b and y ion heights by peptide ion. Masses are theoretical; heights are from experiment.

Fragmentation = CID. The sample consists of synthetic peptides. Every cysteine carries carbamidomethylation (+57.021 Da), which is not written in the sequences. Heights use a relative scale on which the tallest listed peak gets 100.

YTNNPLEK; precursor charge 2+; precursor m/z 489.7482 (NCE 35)
147.113|3 (y1)
265.118|26 (b2)
276.155|7 (y2)
300.671|1 (y5++)
357.693|3 (y6++)
379.161|2 (b3)
389.239|2 (y3)
408.217|3 (y7++)
486.292|1 (y4)
493.204|1 (b4)
590.257|1 (b5)
600.335|14 (y5)
703.341|4 (b6)
714.378|100 (y6)
815.426|21 (y7)
832.384|7 (b7)

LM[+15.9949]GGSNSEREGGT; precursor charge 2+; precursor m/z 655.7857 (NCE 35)
234.108|1 (y3)
261.127|18 (b2)
318.148|3 (b3)
363.151|3 (y4)
368.167|1 (y7++)
375.170|3 (b4)
425.188|1 (y8++)
462.202|2 (b5)
468.704|1 (y9++)
474.714|1 (b9++)
497.215|1 (y10++)
519.252|19 (y5)
525.726|4 (y11++)
539.235|17 (b10++)
567.746|14 (b11++)
576.245|6 (b6)
596.257|20 (b12++)
599.244|27 (y12++)
648.295|11 (y6)
663.277|1 (b7)
735.327|20 (y7)
792.319|4 (b8)
849.370|14 (y8)
936.402|9 (y9)
948.420|9 (b9)
993.423|9 (y10)
1050.445|100 (y11)
1077.463|4 (b10)
1134.484|2 (b11)
1191.506|1 (b12)
1197.480|1 (y12)

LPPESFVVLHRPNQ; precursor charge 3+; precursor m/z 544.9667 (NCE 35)
211.144|4 (b2)
261.119|1 (y2)
308.197|1 (b3)
326.170|1 (y5++)
358.172|1 (y3)
382.712|1 (y6++)
432.246|1 (y7++)
437.239|1 (b4)
514.273|1 (y4)
524.271|1 (b5)
555.314|1 (y9++)
560.313|1 (b10++)
598.830|1 (y10++)
638.364|1 (b11++)
651.332|2 (y5)
663.352|1 (y11++)
671.340|1 (b6)
686.890|1 (b12++)
711.878|100 (y12++)
743.912|3 (b13++)
760.404|3 (y13++)
764.416|1 (y6)
770.408|1 (b7)
863.485|1 (y7)
869.477|1 (b8)
962.553|1 (y8)
982.561|1 (b9)
1196.653|1 (y10)

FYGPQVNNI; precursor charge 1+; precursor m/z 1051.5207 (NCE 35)
311.139|1 (b2)
360.188|1 (y3)
368.160|1 (b3)
459.256|3 (y4)
465.213|2 (b4)
587.315|3 (y5)
593.272|24 (b5)
684.367|44 (y6)
692.340|76 (b6)
741.389|100 (y7)
806.383|24 (b7)
904.452|19 (y8)
920.426|37 (b8)

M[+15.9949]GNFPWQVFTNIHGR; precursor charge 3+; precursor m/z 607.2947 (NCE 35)
175.119|1 (y1)
185.103|1 (y3++)
205.064|8 (b2)
232.140|5 (y2)
298.667|2 (y5++)
319.107|12 (b3)
349.191|4 (y6++)
369.199|10 (y3)
422.725|15 (y7++)
466.175|18 (b4)
472.259|7 (y8++)
482.283|5 (y4)
536.288|6 (y9++)
563.228|3 (b5)
596.326|31 (y5)
629.328|9 (y10++)
677.854|100 (y11++)
697.374|18 (y6)
749.308|2 (b6)
751.389|95 (y12++)
794.872|6 (b13++)
808.410|29 (y13++)
823.383|2 (b14++)
836.921|19 (y14++)
844.442|20 (y7)
877.366|5 (b7)
943.511|10 (y8)
976.435|5 (b8)
1071.569|3 (y9)
1123.503|2 (b9)
1224.551|1 (b10)
1257.649|1 (y10)
1338.594|1 (b11)
1354.702|1 (y11)
1451.678|1 (b12)

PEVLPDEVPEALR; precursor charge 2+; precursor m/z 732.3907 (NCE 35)
227.103|7 (b2)
288.203|1 (y2)
326.171|21 (b3)
359.240|1 (y3)
439.255|20 (b4)
488.283|1 (y4)
513.267|3 (y9++)
536.308|1 (b5)
569.809|3 (y10++)
585.336|12 (y5)
619.343|1 (y11++)
651.335|2 (b6)
683.864|1 (y12++)
684.404|4 (y6)
780.377|2 (b7)
813.446|4 (y7)
879.446|7 (b8)
928.473|2 (y8)
976.499|1 (b9)
1025.526|100 (y9)
1105.541|1 (b10)
1138.610|11 (y10)
1176.578|1 (b11)
1237.679|6 (y11)
1289.662|1 (b12)
1366.721|1 (y12)

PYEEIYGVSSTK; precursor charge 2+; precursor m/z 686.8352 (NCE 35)
248.160|3 (y2)
261.123|18 (b2)
335.193|8 (y3)
371.193|4 (y7++)
390.166|24 (b3)
422.225|41 (y4)
492.256|2 (y9++)
519.209|35 (b4)
521.293|10 (y5)
556.777|4 (y10++)
578.314|69 (y6)
632.293|51 (b5)
638.309|8 (y11++)
741.378|90 (y7)
795.356|34 (b6)
852.377|8 (b7)
854.462|35 (y8)
951.446|25 (b8)
983.504|48 (y9)
1038.478|9 (b9)
1112.547|100 (y10)
1125.510|2 (b10)
1226.558|4 (b11)
1275.610|16 (y11)

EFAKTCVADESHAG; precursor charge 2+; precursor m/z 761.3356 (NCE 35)
277.118|2 (b2)
284.135|8 (y3)
348.155|4 (b3)
371.167|14 (y4)
454.221|1 (b8++)
473.190|1 (y9++)
476.250|6 (b4)
500.210|26 (y5)
576.255|2 (b10++)
577.298|8 (b5)
587.761|20 (y11++)
615.237|35 (y6)
623.280|29 (y12++)
686.274|93 (y7)
688.301|58 (b12++)
696.814|40 (y13++)
723.820|100 (b13++)
737.329|7 (b6)
785.342|13 (y8)
836.397|13 (b7)
907.434|8 (b8)
945.373|30 (y9)
1022.461|29 (b9)
1046.421|70 (y10)
1151.504|13 (b10)
1174.516|10 (y11)
1238.536|15 (b11)
1245.553|7 (y12)
1375.595|1 (b12)

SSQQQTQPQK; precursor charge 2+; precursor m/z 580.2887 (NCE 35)
175.071|2 (b2)
275.171|4 (y2)
372.224|100 (y3)
431.188|12 (b4)
493.257|29 (y8++)
536.773|29 (y9++)
559.247|14 (b5)
601.330|37 (y5)
660.295|15 (b6)
729.389|24 (y6)
788.353|43 (b7)
857.448|24 (y7)
885.406|3 (b8)
985.506|8 (y8)
1013.465|18 (b9)

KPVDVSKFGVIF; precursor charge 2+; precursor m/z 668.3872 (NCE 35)
226.155|5 (b2)
279.170|11 (y2)
325.223|7 (b3)
378.239|2 (y3)
399.231|1 (y7++)
435.260|1 (y4)
440.250|12 (b4)
448.766|1 (y8++)
451.261|3 (b8++)
479.771|2 (b9++)
529.306|23 (b10++)
539.319|25 (b5)
582.329|2 (y5)
585.848|100 (b11++)
604.340|22 (y11++)
626.351|13 (b6)
710.424|4 (y6)
754.446|13 (b7)
797.456|15 (y7)
896.524|12 (y8)
901.514|6 (b8)
958.536|3 (b9)
1011.551|18 (y9)
1057.604|18 (b10)
1110.619|9 (y10)
1170.688|2 (b11)
1207.672|14 (y11)

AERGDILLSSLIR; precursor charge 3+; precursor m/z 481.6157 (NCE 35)
175.119|4 (y1)
201.087|3 (b2)
201.147|3 (y3++)
207.608|1 (b4++)
244.663|1 (y4++)
265.122|1 (b5++)
288.179|38 (y5++)
288.203|38 (y2)
321.664|3 (b6++)
344.721|28 (y6++)
357.188|1 (b3)
378.206|33 (b7++)
401.263|25 (y7++)
401.287|25 (y3)
414.210|1 (b4)
434.748|88 (b8++)
457.805|1 (y8++)
488.319|32 (y4)
515.319|1 (y9++)
521.780|11 (b10++)
529.237|3 (b5)
543.830|1 (y10++)
575.351|100 (y5)
578.322|18 (b11++)
621.880|1 (y11++)
634.864|6 (b12++)
642.321|23 (b6)
686.401|1 (y12++)
688.435|30 (y6)
755.405|46 (b7)
801.519|1 (y7)
868.489|5 (b8)
914.603|1 (y8)
955.521|1 (b9)
1042.553|1 (b10)
1155.637|1 (b11)

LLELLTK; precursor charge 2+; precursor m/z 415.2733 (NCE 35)
147.113|1 (y1)
227.175|26 (b2)
248.160|3 (y2)
302.189|1 (y5++)
356.218|3 (b3)
358.731|1 (y6++)
361.245|2 (y3)
469.302|2 (b4)
474.329|7 (y4)
582.386|2 (b5)
603.371|100 (y5)
683.434|1 (b6)
716.455|11 (y6)

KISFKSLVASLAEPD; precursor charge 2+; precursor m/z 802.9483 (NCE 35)
231.098|12 (y2)
242.186|1 (b2)
329.218|1 (b3)
360.140|2 (y3)
402.753|1 (b7++)
431.177|1 (y4)
452.287|1 (b8++)
476.287|3 (b4)
487.805|1 (b9++)
531.321|1 (b10++)
544.261|4 (y5)
565.309|1 (y11++)
587.863|6 (b11++)
604.382|8 (b5)
623.382|6 (b12++)
631.293|8 (y6)
638.843|7 (y12++)
682.359|1 (y13++)
687.903|100 (b13++)
691.414|3 (b6)
702.330|11 (y7)
736.430|18 (b14++)
804.498|1 (b7)
903.566|25 (b8)
914.483|1 (y9)
974.603|19 (b9)
1001.515|2 (y10)
1061.635|10 (b10)
1129.610|2 (y11)
1174.719|12 (b11)
1245.757|22 (b12)
1276.678|3 (y12)
1363.710|5 (y13)
1374.799|94 (b13)
1476.794|2 (y14)

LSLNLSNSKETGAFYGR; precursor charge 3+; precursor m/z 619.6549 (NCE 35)
175.119|1 (y1)
198.106|1 (y3++)
201.123|4 (b2)
232.140|2 (y2)
271.640|2 (y4++)
307.158|1 (y5++)
314.207|1 (b3)
335.669|1 (y6++)
386.193|4 (y7++)
395.204|14 (y3)
428.250|9 (b4)
450.714|1 (y8++)
479.272|2 (b9++)
514.762|6 (y9++)
541.334|14 (b5)
542.272|30 (y4)
543.793|13 (b10++)
558.278|9 (y10++)
594.317|12 (b11++)
613.309|10 (y5)
615.299|1 (y11++)
622.828|1 (b12++)
628.366|2 (b6)
658.815|100 (y12++)
670.331|32 (y6)
715.357|40 (y13++)
742.409|2 (b7)
771.378|12 (y7)
772.379|77 (y14++)
828.921|90 (y15++)
829.441|90 (b8)
841.923|1 (b16++)
872.437|47 (y16++)
900.421|7 (y8)
957.536|2 (b9)
1028.516|1 (y9)
1086.579|4 (b10)
1115.548|1 (y10)
1187.627|1 (b11)
1229.591|1 (y11)
1244.648|1 (b12)
1315.685|1 (b13)
1316.623|1 (y12)